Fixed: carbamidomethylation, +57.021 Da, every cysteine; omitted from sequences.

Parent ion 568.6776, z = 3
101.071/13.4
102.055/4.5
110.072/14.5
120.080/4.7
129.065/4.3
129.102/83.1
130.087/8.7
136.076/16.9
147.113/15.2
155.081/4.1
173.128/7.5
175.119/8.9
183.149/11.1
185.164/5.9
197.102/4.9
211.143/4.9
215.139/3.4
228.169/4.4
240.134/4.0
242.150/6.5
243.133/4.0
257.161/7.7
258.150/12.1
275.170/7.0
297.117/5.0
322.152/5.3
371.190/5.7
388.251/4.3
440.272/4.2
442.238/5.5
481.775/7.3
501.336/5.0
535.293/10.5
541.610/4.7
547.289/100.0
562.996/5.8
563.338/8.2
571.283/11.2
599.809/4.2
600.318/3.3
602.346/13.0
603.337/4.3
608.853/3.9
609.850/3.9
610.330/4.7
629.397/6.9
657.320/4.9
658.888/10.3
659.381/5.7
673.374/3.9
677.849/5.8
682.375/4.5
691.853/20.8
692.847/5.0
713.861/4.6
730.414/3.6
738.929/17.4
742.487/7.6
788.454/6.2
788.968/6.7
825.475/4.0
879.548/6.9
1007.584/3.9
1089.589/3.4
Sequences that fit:
* KVLEQVQHIQLLQK | 99%
PTMs: none
Chemical formula: C77H134N22O21
Calculated mass: 1703.0094 Da
Bonds covered: 11 of 13
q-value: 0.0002
Source protein: Fibrinogen alpha chain (FGA, A0ABI7Z0H7)
Organism: Felis catus
Observed mass: 1703.011 Da
Residues whose order the peaks leave open: E4-V6
Annotation:
101.071: imm(Q)
102.055: imm(E)
110.072: imm(H)
129.102: y1-H2O
130.087: y1-NH3
147.113: y1
211.143: b2-NH3
228.169: b2
257.161: y2-H2O
275.170: y2
371.190: int LEQ
388.251: y3
440.272: y7(2+)
481.775: b8(2+)
501.336: y4
562.996: parent-NH3(3+)
602.346: b10(2+)
629.397: y5
658.888: b11(2+)
673.374: y11-H2O(2+)
682.375: y11(2+)
730.414: y12-NH3(2+)
738.929: y12(2+)
742.487: y6
788.454: y13(2+)
825.475: b7
879.548: y7
1007.584: y8

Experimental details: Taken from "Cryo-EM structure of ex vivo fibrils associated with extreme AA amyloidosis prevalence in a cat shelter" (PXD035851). The sample was obtained from Felis catus. AA amyloid fibrils were extracted post-mortem from the kidney of a domestic short hair cat that died of renal failure in a shelter with high AA amyloidosis prevalence. The fibril extract was analysed by cryo-EM for structure and by LC-MS/MS to identify the fibril protein (serum amyloid A). There is a single proteomics run and no comparison groups. Experimental condition: strain: domestic short hair; material: kidney; health: AA amyloidosis with renal failure; setting: animal shelter. For digestion, trypsin was used. The spectra come from Q Exactive, and fragmentation was by HCD.